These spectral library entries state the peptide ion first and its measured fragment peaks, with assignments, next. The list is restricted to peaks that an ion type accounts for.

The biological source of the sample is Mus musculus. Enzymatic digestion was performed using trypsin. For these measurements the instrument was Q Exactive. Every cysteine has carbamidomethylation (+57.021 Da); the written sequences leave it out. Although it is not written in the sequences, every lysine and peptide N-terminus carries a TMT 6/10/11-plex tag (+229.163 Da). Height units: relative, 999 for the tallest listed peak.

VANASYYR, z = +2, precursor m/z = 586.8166
```text
m/z 112.087 (66) <R-NH3 immonium>
m/z 136.076 (414) <Y immonium>
m/z 158.093 (129) <y1-NH3>
m/z 175.119 (444) <y1>
m/z 230.170 (999) <whole tag>
m/z 301.244 (124) <a1>
m/z 321.156 (159) <y2-NH3>
m/z 329.240 (159) <b1>
m/z 338.183 (23) <y2>
m/z 400.275 (69) <b2>
m/z 484.221 (51) <y3-NH3>
m/z 514.318 (119) <b3>
m/z 644.395 (25) <a5>
m/z 654.379 (109) <b5-H2O>
m/z 672.390 (278) <b5>
m/z 756.325 (27) <y6-NH3>
m/z 773.357 (62) <y6>
m/z 807.454 (78) <a6>
m/z 817.433 (64) <b6-H2O>
m/z 835.451 (151) <b6>
m/z 844.393 (275) <y7>
```
Estimated confidence: 99%

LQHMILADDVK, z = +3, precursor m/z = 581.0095
```text
m/z 104.053 (341) <M immonium>
m/z 110.072 (669) <H immonium>
m/z 230.170 (751) <whole tag>
m/z 304.690 (999) <b3^2+>
m/z 315.260 (70) <a1>
m/z 343.254 (102) <b1>
m/z 370.210 (684) <b4^2+>
m/z 376.276 (699) <y1>
m/z 426.752 (313) <b5^2+>
m/z 471.313 (567) <b2>
m/z 475.345 (361) <y2>
m/z 483.294 (88) <b6^2+>
m/z 590.372 (256) <y3>
m/z 608.372 (778) <b3>
m/z 705.398 (307) <y4>
m/z 739.413 (181) <b4>
m/z 758.429 (50) <y5-H2O>
m/z 776.436 (386) <y5>
m/z 852.490 (81) <b5>
m/z 889.521 (249) <y6>
```
Estimated confidence: 99%

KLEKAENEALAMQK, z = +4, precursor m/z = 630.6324
```text
m/z 104.053 (103) <M immonium>
m/z 230.170 (436) <whole tag>
m/z 252.671 (28) <y2^2+>
m/z 294.219 (26) <b1^2+>
m/z 318.192 (32) <y3^2+>
m/z 376.276 (448) <y1>
m/z 462.969 (95) <b6^3+>
m/z 487.309 (138) <y2-NH3>
m/z 500.983 (91) <b7^3+>
m/z 504.335 (462) <y2>
m/z 543.998 (536) <b8^3+>
m/z 558.345 (102) <int(EKA)>
m/z 567.677 (999) <b9^3+>
m/z 605.374 (471) <b10^3+>
m/z 626.127 (87) <precursor-H2O^4+>
m/z 626.376 (100) <precursor-NH3^4+>
m/z 635.372 (297) <y3>
m/z 693.950 (31) <b6^2+>
m/z 706.413 (351) <y4>
m/z 715.419 (40) <b13^3+>
m/z 815.494 (261) <b8^2+>
m/z 819.492 (82) <y5>
m/z 851.013 (307) <b9^2+>
m/z 907.553 (202) <b10^2+>
m/z 943.070 (102) <b11^2+>
```
Estimated confidence: 99%

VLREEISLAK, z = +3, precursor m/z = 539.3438
```text
m/z 102.055 (125) <E immonium>
m/z 230.170 (999) <whole tag>
m/z 299.715 (117) <b3^2+>
m/z 301.243 (57) <a1>
m/z 329.239 (97) <b1>
m/z 376.276 (480) <y1>
m/z 428.759 (254) <b5^2+>
m/z 442.325 (82) <b2>
m/z 447.313 (457) <y2>
m/z 519.815 (28) <b7-H2O^2+>
m/z 528.817 (106) <b7^2+>
m/z 533.345 (91) <precursor-H2O^3+>
m/z 560.401 (176) <y3>
m/z 581.397 (68) <b3-NH3>
m/z 585.359 (119) <b8^2+>
m/z 620.877 (52) <b9^2+>
m/z 644.393 (53) <y9^2+>
m/z 647.431 (334) <y4>
m/z 710.441 (166) <b4-NH3>
m/z 760.520 (98) <y5>
m/z 839.483 (248) <b5-NH3>
m/z 856.509 (56) <b5>
m/z 1039.599 (48) <b7-NH3>
m/z 1056.628 (68) <b7>
```
Estimated confidence: 99%